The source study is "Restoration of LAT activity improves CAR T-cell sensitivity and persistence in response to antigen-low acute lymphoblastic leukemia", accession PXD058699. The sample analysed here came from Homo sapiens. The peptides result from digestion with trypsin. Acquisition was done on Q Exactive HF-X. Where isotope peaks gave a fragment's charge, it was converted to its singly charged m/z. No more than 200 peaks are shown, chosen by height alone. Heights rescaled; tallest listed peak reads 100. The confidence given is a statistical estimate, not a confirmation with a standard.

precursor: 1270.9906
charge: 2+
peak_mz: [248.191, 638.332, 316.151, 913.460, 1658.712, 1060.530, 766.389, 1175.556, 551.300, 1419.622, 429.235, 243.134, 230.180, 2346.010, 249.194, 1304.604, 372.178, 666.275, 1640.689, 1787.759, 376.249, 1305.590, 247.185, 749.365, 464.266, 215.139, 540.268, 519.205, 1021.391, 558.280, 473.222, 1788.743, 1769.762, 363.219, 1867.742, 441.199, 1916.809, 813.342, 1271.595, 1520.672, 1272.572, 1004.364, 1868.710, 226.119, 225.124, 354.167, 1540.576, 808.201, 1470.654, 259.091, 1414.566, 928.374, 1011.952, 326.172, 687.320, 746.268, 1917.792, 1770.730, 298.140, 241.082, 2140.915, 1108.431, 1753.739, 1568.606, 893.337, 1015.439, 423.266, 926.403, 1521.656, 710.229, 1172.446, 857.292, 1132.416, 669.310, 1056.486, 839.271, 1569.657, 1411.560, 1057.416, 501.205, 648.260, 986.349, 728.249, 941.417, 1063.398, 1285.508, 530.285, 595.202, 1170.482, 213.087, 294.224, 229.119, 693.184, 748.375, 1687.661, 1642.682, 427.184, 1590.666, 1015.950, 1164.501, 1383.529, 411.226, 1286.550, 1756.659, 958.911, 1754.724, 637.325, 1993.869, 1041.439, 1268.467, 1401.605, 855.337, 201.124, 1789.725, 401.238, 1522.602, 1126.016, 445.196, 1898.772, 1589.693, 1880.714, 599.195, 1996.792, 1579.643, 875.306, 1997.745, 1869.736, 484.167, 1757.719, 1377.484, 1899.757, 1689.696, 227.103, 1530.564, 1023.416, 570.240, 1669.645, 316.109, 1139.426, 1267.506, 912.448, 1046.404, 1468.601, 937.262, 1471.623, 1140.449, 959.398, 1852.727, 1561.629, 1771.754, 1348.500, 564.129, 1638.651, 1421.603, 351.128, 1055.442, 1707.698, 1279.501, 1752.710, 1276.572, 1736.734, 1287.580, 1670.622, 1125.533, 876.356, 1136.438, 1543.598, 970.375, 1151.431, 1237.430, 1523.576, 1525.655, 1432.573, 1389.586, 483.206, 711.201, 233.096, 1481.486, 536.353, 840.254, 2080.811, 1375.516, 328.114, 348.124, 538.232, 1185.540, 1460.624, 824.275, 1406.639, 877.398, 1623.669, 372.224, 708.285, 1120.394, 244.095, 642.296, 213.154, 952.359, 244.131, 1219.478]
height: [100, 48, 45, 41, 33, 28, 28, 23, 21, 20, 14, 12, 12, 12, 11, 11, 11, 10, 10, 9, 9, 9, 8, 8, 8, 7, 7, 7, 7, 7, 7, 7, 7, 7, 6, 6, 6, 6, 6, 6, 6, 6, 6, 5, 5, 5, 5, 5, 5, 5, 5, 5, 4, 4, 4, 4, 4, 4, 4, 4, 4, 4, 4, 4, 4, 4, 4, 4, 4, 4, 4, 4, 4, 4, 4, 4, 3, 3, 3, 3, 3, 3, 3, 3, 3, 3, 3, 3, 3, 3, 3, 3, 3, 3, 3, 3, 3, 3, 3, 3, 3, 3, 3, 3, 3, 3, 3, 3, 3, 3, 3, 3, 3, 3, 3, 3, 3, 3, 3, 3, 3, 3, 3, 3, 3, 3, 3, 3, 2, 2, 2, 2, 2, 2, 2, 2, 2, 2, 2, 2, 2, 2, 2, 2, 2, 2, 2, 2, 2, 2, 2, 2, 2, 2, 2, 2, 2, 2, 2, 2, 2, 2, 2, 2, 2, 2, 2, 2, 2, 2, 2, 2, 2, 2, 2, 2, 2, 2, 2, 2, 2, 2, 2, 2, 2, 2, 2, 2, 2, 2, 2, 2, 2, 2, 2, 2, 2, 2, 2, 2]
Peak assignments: 248.191 y2+, 363.219 y3+, 464.266 y4+, 551.300 y5+, 638.332 y6+, 766.389 y7+, 913.460 y8+, 1060.530 y9+, 1175.556 y10+, 1304.604 y11+, 1419.622 y12+, 1520.672 y13+, 1687.661 y14+, 316.151 b3+, 429.235 b4+, 558.280 b5+, 687.320 b6+, 230.180 y2-H2O+, 748.375 y7-H2O+, 749.365 y7-NH3+, 1287.580 y11-NH3+, 1401.605 y12-H2O+, 1589.693 y14-H3PO4+, 298.140 b3-H2O+, 411.226 b4-H2O+, 540.268 b5-H2O+, 669.310 b6-H2O+, 1139.426 b10-H3PO4+, 1268.467 b11-H3PO4+, 1530.564 b13-H3PO4+, 2080.811 b18-H3PO4+, 401.238 a4+, 530.285 a5+, 201.124 int(VE-CO), 213.087 int(DP), 215.139 int(EL-CO), 225.124 int(EL-H2O), 229.119 int(VE), 241.082 int(EE-H2O), 243.134 int(EL), 259.091 int(EE), 354.167 int(ELE-H2O), 372.178 int(ELE), 538.232 int(DFFQ), 249.194 y2+ iso1
Likeliest peptide: SVELEES(ph)S(ph)TDEDFFQSSTDPK(+4)
How sure: 95%
Share of listed intensity explained: 50%
Bonds covered: 17 of 20
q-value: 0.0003
Residues whose order the peaks leave open: S1-E3, P20-K21